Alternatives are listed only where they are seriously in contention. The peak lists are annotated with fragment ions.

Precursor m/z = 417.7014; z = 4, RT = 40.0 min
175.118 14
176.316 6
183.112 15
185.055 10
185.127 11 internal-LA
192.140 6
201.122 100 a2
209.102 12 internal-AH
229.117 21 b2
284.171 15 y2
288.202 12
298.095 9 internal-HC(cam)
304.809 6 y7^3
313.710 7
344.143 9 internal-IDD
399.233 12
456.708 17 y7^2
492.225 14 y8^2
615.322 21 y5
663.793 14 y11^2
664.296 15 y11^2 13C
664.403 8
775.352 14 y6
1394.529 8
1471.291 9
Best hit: DLIDDLAHC(cam)PAYHK
ID confidence: 0.99
Mods: carbamidomethylation on C9 | Chemical formula: C73H110N20O23S | Mass error: -0.5 ppm | Share of listed intensity explained: 72% | Bond coverage: 7 of 13 | Protein: Hydrolase, alpha/beta fold family protein, putative (MSMEG_1655, A0QSZ4) | Position in protein: 178-191 | Order taken from the database: D1-L2, D4-L6, P10-Y12, H13-K14

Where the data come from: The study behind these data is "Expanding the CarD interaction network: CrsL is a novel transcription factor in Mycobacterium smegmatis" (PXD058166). Organism(s): Mycolicibacterium smegmatis. The digestion used trypsin. Instrument = Orbitrap Fusion Lumos; fragmentation = HCD.